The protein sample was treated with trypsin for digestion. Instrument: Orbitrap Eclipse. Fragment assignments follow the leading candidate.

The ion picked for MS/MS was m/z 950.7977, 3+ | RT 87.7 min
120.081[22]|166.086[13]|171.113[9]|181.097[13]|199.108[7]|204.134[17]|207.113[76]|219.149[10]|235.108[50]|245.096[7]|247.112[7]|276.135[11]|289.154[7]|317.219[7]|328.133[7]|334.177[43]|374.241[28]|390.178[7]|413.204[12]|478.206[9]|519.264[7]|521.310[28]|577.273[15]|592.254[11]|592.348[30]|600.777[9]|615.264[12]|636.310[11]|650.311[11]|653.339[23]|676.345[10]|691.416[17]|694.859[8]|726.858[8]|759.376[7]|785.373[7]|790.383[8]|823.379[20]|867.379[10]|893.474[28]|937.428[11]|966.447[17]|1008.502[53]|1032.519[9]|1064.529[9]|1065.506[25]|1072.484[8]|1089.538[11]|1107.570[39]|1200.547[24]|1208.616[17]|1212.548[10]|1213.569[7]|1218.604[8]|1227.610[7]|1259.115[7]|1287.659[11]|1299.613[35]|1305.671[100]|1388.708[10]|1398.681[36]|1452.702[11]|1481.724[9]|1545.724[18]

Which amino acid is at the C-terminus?
Lysine [K].

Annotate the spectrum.
204.134 -> y2+; 317.219 -> y3+; 374.241 -> y4+; 521.310 -> y5+; 592.348 -> y6+; 691.416 -> y7+; 893.474 -> y9+; 1008.502 -> y10+; 1107.570 -> y11+; 1208.616 -> y12+; 1305.671 -> y13+; 653.339 -> y13++; 1452.702 -> y14+; 726.858 -> y14++; 1064.529 -> y20++; 1259.115 -> y23++; 235.108 -> b2+; 334.177 -> b3+; 1072.484 -> b9+; 1200.547 -> b10+; 600.777 -> b10++; 1299.613 -> b11+; 650.311 -> b11++; 1398.681 -> b12+; 1545.724 -> b13+; 1287.659 -> y13-H2O+; 1388.708 -> y14-CH4SO+; 694.859 -> y14-CH4SO++; 1032.519 -> y20-CH4SO++; 1481.724 -> b13-CH4SO+; 207.113 -> a2+; 171.113 -> VA internal; 181.097 -> PT-H2O internal; 199.108 -> PT internal; 245.096 -> M[Oxidation]P internal; 247.112 -> VM[Oxidation] internal; 276.135 -> FQ internal; 390.178 -> FQN internal; 413.204 -> PTVD internal; 478.206 -> PDHQ internal; 577.273 -> PDHQV internal; 615.264 -> PTVDSD internal; 676.345 -> PDHQVV internal; 120.081 -> immonium F

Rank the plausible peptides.
SFVFQNPDHQVVM[Oxidation]PTVDSDVAFGLGK (confidence 99%)

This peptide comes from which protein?
ABC transporter I member 10 (KIW84_052005, A0A9D4WQY7, Pisum sativum), residues 116 to 141.

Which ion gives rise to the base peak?
m/z 1305.671: y13+, the last 13 residues (PTVDSDVAFGLGK), charge 1+.

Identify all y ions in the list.
y2, y3, y4, y5, y6, y7, y9, y10, y11, y12, y13, y14, y20 and y23.